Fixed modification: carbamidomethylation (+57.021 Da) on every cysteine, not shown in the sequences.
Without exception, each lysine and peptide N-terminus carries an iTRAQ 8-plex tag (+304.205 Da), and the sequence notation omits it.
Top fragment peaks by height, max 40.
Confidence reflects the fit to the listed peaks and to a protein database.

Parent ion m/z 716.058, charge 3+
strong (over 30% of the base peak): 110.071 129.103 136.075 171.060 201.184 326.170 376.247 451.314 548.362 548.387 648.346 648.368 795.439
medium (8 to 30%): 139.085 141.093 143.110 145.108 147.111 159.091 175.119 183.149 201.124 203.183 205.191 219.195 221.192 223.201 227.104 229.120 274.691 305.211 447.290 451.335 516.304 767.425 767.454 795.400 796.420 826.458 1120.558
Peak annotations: Y immonium at 136.075, y2++ at 274.691, tag ion at 305.211, int. PLD at 326.170, b1 at 376.247, b2 at 447.290, y1 at 451.314, b3-H2O at 516.304, y2 at 548.362, b4 at 648.368, b5 at 795.439, y4 at 826.458
Top hit: AASNFPLDLSDYPK 99%
Mods: only the fixed ones
Formula: C84[13C]14H152N22[15N]2O29
Bond coverage: 7 of 13
Source protein: Vitellogenin domain-containing protein (APOB, A0ABI7X5H2)
Location: 1184-1197
Stretches of unproven order: S3-N4, P6-S10, D11-Y12

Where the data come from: The biological material was derived from Felis catus. Sample conditions: time: 7 days post-infection. Protease used: trypsin. Instrument for these spectra: TripleTOF 5600.